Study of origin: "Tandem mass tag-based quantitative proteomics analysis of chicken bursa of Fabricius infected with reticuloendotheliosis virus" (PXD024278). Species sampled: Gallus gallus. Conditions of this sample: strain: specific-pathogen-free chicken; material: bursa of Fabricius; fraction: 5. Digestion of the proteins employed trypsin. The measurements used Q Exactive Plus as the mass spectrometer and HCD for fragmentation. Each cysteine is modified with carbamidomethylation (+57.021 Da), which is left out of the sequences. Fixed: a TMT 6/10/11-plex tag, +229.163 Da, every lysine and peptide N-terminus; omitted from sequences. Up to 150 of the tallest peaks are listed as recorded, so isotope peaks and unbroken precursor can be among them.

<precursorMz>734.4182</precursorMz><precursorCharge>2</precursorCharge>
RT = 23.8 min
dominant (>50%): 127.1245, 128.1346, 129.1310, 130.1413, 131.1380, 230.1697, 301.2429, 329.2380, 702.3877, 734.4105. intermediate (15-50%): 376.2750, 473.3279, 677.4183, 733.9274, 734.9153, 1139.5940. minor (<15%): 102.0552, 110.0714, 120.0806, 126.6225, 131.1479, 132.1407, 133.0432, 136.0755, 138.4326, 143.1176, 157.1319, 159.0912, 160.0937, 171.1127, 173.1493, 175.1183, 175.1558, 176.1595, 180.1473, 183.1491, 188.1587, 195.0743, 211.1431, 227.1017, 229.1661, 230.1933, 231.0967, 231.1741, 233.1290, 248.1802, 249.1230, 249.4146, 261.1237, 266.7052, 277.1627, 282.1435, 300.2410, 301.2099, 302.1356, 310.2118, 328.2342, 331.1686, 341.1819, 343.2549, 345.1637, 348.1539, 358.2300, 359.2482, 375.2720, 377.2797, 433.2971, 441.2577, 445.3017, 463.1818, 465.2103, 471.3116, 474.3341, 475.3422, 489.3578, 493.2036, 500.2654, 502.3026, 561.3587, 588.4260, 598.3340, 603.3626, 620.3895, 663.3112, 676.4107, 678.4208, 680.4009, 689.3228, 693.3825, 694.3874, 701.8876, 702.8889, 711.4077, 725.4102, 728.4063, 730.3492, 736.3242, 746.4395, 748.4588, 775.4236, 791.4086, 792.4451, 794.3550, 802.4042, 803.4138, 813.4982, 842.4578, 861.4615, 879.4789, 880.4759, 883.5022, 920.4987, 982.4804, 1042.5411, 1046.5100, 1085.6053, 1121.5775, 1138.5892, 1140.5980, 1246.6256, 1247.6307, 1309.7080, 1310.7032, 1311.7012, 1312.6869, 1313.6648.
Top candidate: VPYSN[Deamidated]GMLK (very high, 99%)
Elemental formula: C61[13C]8H112N12[15N]2O18S; Monoisotopic mass: 1466.8209 Da; Precursor mass error: +0.7 ppm; Matched intensity: 68%; Measured neutral mass: 1466.822 Da
Identified fragments:
127.1245 → reporter
128.1346 → reporter
129.1310 → reporter
130.1413 → reporter
131.1380 → reporter
131.1479 → reporter
132.1407 → reporter isotope
136.0755 → Imm-Y
230.1697 → tag ion
231.1741 → tag ion isotope
233.1290 → PY-CO internal
261.1237 → PY internal
301.2429 → a1
329.2380 → b1
348.1539 → PYS internal
359.2482 → y1-NH3
376.2750 → y1
377.2797 → y1 isotope
463.1818 → PYSN[Deamidated] internal
489.3578 → y2
561.3587 → a3
677.4183 → y4
678.4208 → y4 isotope
725.4102 → parent-H2O^2+
734.4105 → parent^2+
734.9153 → parent^2+ isotope
775.4236 → y5-NH3
791.4086 → b5
792.4451 → y5
861.4615 → y6-H2O
879.4789 → y6
880.4759 → y6 isotope
1042.5411 → y7
1121.5775 → y8-H2O
1139.5940 → y8
1140.5980 → y8 isotope